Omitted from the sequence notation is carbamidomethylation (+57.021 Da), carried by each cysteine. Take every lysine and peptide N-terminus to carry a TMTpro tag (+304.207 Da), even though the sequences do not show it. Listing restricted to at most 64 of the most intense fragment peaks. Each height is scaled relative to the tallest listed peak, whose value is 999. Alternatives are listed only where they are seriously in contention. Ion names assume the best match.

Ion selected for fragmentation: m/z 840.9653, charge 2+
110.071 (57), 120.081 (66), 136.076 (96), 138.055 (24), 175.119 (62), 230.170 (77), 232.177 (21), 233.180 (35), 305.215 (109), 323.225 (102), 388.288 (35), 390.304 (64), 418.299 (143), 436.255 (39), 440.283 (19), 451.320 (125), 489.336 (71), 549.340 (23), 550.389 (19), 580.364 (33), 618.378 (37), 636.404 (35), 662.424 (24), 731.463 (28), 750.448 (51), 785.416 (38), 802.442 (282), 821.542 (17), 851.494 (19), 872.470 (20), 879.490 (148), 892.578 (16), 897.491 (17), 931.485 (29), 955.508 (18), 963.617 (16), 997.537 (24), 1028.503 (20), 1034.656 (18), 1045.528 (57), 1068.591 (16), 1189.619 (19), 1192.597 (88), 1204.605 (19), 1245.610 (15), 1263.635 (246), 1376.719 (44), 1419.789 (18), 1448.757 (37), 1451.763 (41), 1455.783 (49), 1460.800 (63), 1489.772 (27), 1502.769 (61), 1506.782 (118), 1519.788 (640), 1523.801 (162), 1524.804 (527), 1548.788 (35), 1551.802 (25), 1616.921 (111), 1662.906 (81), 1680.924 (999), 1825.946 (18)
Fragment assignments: y1 +R 175.12, y8 802.44, y9 +E 931.49, y10 +N 1045.53, y11 +F 1192.60, y12 +A 1263.64, b1 +I 418.30, b2 +A 489.34, b3 +F 636.40, b4 +N 750.45, b5 +E 879.49, b11 1419.79, y8-NH3 785.42, y10-NH3 1028.50, b9-H2O 1189.62, a1 390.30, a5 851.49, prec 1680.92, imm(F) 120.08, cleaved tag 305.22
Putative peptide: IAFNEPGSSLVSR
Match confidence: 99%
Formula: C68[13C]7H122N18[15N]2O23
Calculated monoisotopic mass: 1679.9167 Da
Mass error: -0.4 ppm
Intensity explained: 46%
Bonds covered: 7 of 12
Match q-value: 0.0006
Observed mass: 1679.916 Da
Order not shown by the fragments: P6-V11

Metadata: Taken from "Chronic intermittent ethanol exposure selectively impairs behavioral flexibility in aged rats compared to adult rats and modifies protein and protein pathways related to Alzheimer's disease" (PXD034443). Sample species: Rattus norvegicus. Digestion of the proteins employed trypsin. For these measurements the instrument was Q Exactive HF.